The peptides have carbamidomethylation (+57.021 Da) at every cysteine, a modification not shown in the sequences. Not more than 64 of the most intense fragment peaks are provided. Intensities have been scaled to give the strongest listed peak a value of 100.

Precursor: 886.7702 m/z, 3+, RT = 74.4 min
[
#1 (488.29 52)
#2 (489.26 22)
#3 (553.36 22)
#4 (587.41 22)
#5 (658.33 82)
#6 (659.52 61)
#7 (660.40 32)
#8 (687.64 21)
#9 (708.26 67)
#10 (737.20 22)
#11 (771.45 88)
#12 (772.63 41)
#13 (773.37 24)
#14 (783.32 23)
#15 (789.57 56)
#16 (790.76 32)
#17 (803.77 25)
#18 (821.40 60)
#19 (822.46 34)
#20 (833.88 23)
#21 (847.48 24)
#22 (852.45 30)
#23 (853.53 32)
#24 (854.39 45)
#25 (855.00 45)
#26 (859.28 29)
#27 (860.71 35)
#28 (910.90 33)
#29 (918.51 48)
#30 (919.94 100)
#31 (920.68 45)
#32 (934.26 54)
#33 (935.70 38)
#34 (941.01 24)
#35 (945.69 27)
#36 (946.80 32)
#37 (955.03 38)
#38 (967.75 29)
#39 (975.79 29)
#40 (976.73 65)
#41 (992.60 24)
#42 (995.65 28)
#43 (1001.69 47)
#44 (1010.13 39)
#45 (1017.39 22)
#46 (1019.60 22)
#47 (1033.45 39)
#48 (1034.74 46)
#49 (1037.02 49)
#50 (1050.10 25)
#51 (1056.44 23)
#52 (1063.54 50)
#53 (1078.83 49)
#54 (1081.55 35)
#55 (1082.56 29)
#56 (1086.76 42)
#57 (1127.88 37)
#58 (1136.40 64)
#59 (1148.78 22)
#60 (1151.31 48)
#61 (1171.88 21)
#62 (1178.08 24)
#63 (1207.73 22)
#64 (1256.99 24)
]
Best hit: TTS[Formyl]ADGFILFNSGDGNDFIAVELVK [speculative, 10%]; [Formyl]-TTSADGFILFNSGDGNDFIAVELVK [speculative, 10%]; T[Formyl]TSADGFILFNSGDGNDFIAVELVK [speculative, 10%]; TT[Formyl]SADGFILFNSGDGNDFIAVELVK [speculative, 10%]; other [tentative, 60%]
Precursor neutral mass: 2657.289 Da
Annotation under the best match: 488.29 -> y4, 587.41 -> y5, 658.33 -> y6, 771.45 -> y7, 918.51 -> y8, 1033.45 -> y9, 789.57 -> y15 2+, 919.94 -> y17 2+, 975.79 -> y18 2+, 708.26 -> b7, 821.40 -> b8, 1081.55 -> b10, 1256.99 -> b24 2+, 489.26 -> y4 M+1, 772.63 -> y7 M+1, 822.46 -> b8 M+1, 1082.56 -> b10 M+1

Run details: The study's record names Mus musculus and Rattus norvegicus. Recorded for this sample: material: brain membrane fraction; treatment: affinity purification with anti-NRX3; method: Orbitrap Elite, CID top10. Enzyme: trypsin. Fragment m/z values are accurate only to about 0.5.